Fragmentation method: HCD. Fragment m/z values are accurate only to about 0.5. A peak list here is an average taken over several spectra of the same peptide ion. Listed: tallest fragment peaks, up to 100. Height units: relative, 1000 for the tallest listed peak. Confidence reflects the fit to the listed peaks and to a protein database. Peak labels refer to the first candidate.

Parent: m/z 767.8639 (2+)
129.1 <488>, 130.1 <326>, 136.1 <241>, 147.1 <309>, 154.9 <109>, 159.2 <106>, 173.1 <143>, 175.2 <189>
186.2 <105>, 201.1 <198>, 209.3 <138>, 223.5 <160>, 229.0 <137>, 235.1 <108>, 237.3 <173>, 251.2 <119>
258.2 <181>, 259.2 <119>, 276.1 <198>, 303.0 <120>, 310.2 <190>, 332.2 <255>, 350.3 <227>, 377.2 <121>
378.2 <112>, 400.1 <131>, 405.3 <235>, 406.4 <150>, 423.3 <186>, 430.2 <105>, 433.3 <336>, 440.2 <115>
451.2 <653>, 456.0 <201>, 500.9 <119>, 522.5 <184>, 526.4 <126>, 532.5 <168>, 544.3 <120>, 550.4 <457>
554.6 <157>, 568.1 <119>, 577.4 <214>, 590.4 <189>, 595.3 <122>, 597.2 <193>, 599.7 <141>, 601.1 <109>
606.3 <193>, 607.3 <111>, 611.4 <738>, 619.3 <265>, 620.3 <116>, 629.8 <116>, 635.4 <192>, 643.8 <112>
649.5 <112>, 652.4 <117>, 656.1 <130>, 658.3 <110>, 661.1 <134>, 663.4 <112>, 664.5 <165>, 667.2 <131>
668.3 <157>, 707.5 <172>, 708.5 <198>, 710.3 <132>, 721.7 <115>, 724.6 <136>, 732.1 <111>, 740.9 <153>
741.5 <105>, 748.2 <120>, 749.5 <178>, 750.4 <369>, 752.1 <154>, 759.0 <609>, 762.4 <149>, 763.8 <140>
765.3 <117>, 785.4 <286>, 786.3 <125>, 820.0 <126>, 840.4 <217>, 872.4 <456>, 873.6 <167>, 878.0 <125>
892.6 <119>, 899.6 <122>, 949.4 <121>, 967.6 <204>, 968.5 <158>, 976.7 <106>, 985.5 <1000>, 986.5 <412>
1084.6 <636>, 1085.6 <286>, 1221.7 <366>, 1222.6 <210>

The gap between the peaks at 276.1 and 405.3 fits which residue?
Observed 129.2, residue mass 129.0, matched to glutamate (E).

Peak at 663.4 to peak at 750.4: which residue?
They sit 87.0 apart, and that matches serine (S) (residue mass 87.0).

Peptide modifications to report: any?
Yes, record carbamidomethylation on C8.

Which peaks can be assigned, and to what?
147.1 y1 +K, 276.1 y2 +E, 405.3 y3 +E, 785.4 y6 +C(cam)GY, 872.4 y7 +S, 985.5 y8 +I, 1084.6 y9 +V, 1221.7 y10 +H, 611.4 y10++, 201.1 b2 +EA, 451.2 b4 +IH, 550.4 b5 +V, 663.4 b6 +I, 750.4 b7 +S, 967.6 b9 +C(cam)G, 129.1 y1-H2O, 258.2 y2-H2O, 433.3 b4-H2O, 173.1 a2, 423.3 a4, 759.0 parent-H2O++, 136.1 imm. Y, 786.3 y6 isotope, 873.6 y7 isotope, 986.5 y8 isotope, 1085.6 y9 isotope, 1222.6 y10 isotope

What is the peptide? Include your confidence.
EAIHVISC(cam)GYEEK
Reliability: 0.99

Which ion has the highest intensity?
The ion y8 accounts for m/z 985.5: the last 8 residues (ISCGYEEK), charge 1+.

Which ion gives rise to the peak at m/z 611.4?
The annotation at m/z 611.4 is y10++, which stands for the last 10 residues (HVISCGYEEK), charge 2+.

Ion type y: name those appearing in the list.
y1, y2, y3, y6, y7, y8, y9 and y10.

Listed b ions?
b2, b4, b5, b6, b7 and b9.